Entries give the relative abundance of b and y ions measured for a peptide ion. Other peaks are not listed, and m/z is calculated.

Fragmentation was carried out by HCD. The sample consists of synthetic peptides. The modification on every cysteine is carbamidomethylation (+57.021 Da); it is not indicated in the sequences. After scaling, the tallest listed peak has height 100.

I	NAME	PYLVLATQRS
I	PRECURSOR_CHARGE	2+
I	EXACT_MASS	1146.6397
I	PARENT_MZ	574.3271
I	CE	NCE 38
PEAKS
1050.594 : 26 [y9]
887.531 : 58 [y8]
774.447 : 55 [y7]
675.378 : 62 [y6]
562.294 : 35 [y5]
491.257 : 13 [y4]
473.276 : 6 [b4]
390.210 : 4 [y3]
374.207 : 47 [b3]
262.151 : 3 [y2]
261.123 : 100 [b2]
106.050 : 2 [y1]

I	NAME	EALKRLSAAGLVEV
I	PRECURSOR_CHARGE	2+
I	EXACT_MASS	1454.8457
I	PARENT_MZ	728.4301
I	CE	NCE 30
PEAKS
1338.774 : 9 [b13]
1209.731 : 54 [b12]
1142.689 : 6 [y11]
1110.663 : 70 [b11]
997.579 : 27 [b10]
940.557 : 27 [b9]
869.520 : 16 [b8]
798.483 : 12 [b7]
711.451 : 9 [b6]
669.891 : 100 [b13 2+]
605.369 : 93 [b12 2+]
598.367 : 9 [b5]
555.835 : 96 [b11 2+]
499.293 : 30 [b10 2+]
346.197 : 18 [y3]
314.171 : 6 [b3]
247.129 : 27 [y2]
201.087 : 27 [b2]
118.086 : 7 [y1]

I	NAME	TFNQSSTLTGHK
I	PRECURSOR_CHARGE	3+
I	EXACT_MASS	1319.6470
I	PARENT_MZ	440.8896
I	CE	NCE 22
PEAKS
830.437 : 15 [y8]
766.337 : 1 [b7]
743.405 : 7 [y7]
656.373 : 7 [y6]
610.307 : 22 [y11 2+]
578.257 : 2 [b5]
555.325 : 9 [y5]
536.773 : 100 [y10 2+]
491.225 : 2 [b4]
479.751 : 7 [y9 2+]
442.241 : 15 [y4]
415.722 : 4 [y8 2+]
372.206 : 1 [y7 2+]
363.166 : 1 [b3]
341.193 : 4 [y3]
328.690 : 2 [y6 2+]
278.166 : 3 [y5 2+]
249.123 : 20 [b2]
221.624 : 2 [y4 2+]
147.113 : 2 [y1]